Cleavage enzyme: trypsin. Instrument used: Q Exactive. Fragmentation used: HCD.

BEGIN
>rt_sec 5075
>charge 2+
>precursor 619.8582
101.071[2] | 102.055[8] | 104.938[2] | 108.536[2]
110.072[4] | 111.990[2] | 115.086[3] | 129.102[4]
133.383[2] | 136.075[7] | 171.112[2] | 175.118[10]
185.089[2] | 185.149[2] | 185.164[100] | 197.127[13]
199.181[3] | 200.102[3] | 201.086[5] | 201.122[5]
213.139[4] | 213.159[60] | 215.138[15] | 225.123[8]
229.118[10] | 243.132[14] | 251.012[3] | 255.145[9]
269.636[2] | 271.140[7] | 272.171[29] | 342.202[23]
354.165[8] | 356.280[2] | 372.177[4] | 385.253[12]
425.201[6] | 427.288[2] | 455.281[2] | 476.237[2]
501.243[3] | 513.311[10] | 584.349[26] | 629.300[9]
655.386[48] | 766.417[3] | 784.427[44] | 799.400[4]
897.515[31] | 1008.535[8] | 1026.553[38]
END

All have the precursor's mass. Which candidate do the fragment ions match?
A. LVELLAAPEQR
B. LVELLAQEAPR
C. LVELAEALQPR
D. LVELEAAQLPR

D, namely LVELEAAQLPR. Count of matched b and y ions: 7 for A, 8 for B, 10 for C and 12 for D.

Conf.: very strong, 99%
Peak assignments: 185.16 (a2) | 213.16 (b2) | 655.39 (y6) | 784.43 (y7) | 1026.55 (y9) | 897.52 (y8) | 272.17 (y2) | 584.35 (y5) | 342.20 (b3) | 215.14 (int(EL-28)) | 243.13 (int(EL)) | 385.25 (y3) | 229.12 (int(VE)) | 175.12 (y1) | 513.31 (y4) | 255.15 (y2-17) | 1008.54 (y9-18) | 354.17 (int(ELE-18)) | 102.06 (Imm-E) | 225.12 (int(EL-18)) | 271.14 (int(AAQ)) | 201.09 (int(EA)) | 201.12 (int(VE-28)) | 372.18 (int(ELE)) | 766.42 (y7-18) | 200.10 (int(AQ)) | 427.29 (a4) | 455.28 (b4) | 101.07 (Imm-Q)